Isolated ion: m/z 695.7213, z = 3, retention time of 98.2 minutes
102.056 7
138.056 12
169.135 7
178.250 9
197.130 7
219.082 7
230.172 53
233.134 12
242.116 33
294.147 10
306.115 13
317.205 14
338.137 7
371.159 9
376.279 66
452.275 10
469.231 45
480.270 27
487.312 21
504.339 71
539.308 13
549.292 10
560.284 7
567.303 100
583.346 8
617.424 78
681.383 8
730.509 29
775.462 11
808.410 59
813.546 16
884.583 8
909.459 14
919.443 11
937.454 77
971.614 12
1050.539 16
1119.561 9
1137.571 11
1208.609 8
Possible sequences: {"(tmt)-SYSP(ox)QEISAM(ox)ILQK(tmt)": "favoured, 75%"}
Assignments:
- 102.056: E immonium
- 219.082: internal-AM(ox)
- 230.172: whole tag
- 242.116: internal-P(ox)Q
- 306.115: internal-SAM(ox)
- 317.205: b1
- 371.159: internal-P(ox)QE
- 376.279: y1
- 452.275: a2
- 480.270: b2
- 487.312: y2-NH3
- 504.339: y2
- 539.308: a3
- 549.292: b3-H2O
- 567.303: b3
- 617.424: y3
- 730.509: y4
- 808.410: b5
- 813.546: y5-CH4SO
- 884.583: y6-CH4SO
- 909.459: a6
- 919.443: b6-H2O
- 937.454: b6
- 971.614: y7-CH4SO
- 1050.539: b7
- 1119.561: b8-H2O
- 1137.571: b8
- 1208.609: b9

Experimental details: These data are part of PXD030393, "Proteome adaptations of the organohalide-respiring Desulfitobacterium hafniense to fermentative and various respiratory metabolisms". The origin of the sample is Desulfitobacterium hafniense DCB-2. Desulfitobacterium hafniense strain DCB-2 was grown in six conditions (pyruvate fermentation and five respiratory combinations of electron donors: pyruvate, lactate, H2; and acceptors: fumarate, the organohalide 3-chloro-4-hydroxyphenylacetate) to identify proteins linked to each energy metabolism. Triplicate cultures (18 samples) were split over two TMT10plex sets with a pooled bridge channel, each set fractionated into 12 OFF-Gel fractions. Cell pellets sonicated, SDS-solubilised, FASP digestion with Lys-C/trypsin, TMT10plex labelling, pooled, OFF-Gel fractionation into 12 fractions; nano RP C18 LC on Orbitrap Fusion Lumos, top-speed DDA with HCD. Experimental condition: strain: DCB-2; material: cells; extract: OFF-Gel peptide fraction; fraction: 07. Proteins were cut into peptides with trypsin. Instrument: Orbitrap Fusion Lumos (fragmentation by HCD).